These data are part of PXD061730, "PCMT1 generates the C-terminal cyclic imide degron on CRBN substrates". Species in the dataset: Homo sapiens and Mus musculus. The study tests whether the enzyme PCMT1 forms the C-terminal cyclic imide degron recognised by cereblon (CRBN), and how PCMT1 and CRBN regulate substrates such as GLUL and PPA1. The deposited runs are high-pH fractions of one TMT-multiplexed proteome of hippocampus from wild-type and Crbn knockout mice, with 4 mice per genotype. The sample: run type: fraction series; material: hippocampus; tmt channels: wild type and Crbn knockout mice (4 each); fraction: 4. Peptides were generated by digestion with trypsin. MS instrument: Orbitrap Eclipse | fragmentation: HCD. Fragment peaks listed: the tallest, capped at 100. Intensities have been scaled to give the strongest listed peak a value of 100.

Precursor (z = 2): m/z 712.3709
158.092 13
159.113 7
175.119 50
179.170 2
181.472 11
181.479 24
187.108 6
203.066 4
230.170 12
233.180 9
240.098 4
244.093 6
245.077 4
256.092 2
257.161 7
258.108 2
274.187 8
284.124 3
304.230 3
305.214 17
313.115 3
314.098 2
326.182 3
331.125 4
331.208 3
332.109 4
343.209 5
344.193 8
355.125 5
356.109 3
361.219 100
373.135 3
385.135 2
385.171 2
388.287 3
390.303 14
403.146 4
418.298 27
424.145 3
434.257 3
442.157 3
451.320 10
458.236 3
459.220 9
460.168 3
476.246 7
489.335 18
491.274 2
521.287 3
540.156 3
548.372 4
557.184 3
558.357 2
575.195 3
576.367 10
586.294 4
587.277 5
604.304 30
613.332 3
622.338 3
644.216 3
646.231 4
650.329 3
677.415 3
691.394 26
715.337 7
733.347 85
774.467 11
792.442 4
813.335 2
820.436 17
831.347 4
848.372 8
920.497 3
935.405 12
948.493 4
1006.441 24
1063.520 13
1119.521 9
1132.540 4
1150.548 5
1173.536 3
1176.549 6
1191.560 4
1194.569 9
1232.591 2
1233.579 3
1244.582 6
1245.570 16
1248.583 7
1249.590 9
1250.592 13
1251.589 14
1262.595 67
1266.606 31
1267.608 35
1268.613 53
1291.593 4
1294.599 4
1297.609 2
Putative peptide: (+304.21)-LASDEQDSVR - 0.99
Mods: a TMTpro tag on the N-terminus
Molecular formula: C52[13C]7H99N15[15N]2O23
Error: -0.2 ppm
Explained intensity: 58%
Cleavages seen: 9 of 9
Specificity: one end was not made by the enzyme
Residues the ladder does not order: none
Peaks accounted for: 175.119 (y1); 274.187 (y2); 361.219 (y3); 476.246 (y4); 604.304 (y5); 733.347 (y6); 848.372 (y7); 935.405 (y8); 1006.441 (y9); 418.298 (b1); 489.335 (b2); 576.367 (b3); 691.394 (b4); 820.436 (b5); 948.493 (b6); 1063.520 (b7); 1150.548 (b8); 158.092 (y1-NH3); 257.161 (y2-NH3); 343.209 (y3-H2O); 344.193 (y3-NH3); 458.236 (y4-H2O); 459.220 (y4-NH3); 586.294 (y5-H2O); 587.277 (y5-NH3); 715.337 (y6-H2O); 831.347 (y7-NH3); 558.357 (b3-H2O); 1132.540 (b8-H2O); 1232.591 (b9-NH3); 390.303 (a1); 548.372 (a3); 792.442 (a5); 920.497 (a6); 159.113 (int(SV-CO)); 187.108 (int(SV)); 203.066 (int(SD)); 240.098 (int(EQ-H2O)); 244.093 (int(QD)); 245.077 (int(DE)); 258.108 (int(EQ)); 313.115 (int(QDS-H2O)); 314.098 (int(SDE-H2O)); 331.125 (int(QDS)); 332.109 (int(SDE)); 355.125 (int(DEQ-H2O)); 373.135 (int(DEQ)); 403.146 (int(ASDE)); 460.168 (int(SDEQ)); 305.214 (tag ion)